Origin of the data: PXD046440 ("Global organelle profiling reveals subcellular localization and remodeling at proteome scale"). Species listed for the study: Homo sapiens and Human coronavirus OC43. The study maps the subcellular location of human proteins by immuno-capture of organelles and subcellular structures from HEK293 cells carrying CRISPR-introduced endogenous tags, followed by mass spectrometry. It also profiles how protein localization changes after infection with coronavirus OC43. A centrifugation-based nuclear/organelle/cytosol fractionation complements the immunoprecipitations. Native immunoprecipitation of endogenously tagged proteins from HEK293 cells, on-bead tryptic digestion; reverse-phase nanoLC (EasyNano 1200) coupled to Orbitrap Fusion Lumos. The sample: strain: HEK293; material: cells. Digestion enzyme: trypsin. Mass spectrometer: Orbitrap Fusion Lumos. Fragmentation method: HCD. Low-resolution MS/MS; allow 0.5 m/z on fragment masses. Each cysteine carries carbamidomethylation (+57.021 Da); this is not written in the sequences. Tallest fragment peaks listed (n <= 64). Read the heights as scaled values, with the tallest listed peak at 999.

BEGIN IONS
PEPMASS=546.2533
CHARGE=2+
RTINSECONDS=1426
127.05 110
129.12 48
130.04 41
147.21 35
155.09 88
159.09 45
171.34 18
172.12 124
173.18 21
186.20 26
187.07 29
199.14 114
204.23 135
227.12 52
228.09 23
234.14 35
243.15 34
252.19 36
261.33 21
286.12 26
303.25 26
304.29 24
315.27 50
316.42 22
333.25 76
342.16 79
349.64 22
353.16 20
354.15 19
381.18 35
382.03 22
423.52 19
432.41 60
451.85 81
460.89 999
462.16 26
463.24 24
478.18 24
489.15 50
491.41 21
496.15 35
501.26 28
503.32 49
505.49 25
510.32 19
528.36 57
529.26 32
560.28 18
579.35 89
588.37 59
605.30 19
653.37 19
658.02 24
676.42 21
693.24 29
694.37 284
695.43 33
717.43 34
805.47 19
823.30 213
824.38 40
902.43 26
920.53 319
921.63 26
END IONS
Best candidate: GNPEDFVEGK (confidence 99%)
Modified residues: none
Error: -1.0 ppm
Share of listed intensity explained: 68%
Organism: Homo sapiens
Observed mass: 1090.492 Da
Residues whose order the peaks leave open: G1-N2
Marked peaks: 460.89 [y8^2], 920.53 [y8], 694.37 [y6], 823.30 [y7], 204.23 [y2], 172.12 [b2], 579.35 [y5], 155.09 [b2-NH3], 451.85 [y8-H2O^2], 333.25 [y3], 432.41 [y4], 315.27 [y3-H2O], 129.12 [y1-H2O], 824.38 [y7+i], 252.19 [b3-NH3], 147.21 [y1], 496.15 [b5-NH3], 381.18 [b4-NH3], 695.43 [y6+i], 921.63 [y8+i], 902.43 [y8-H2O], 186.20 [y2-H2O], 676.42 [y6-H2O], 805.47 [y7-H2O]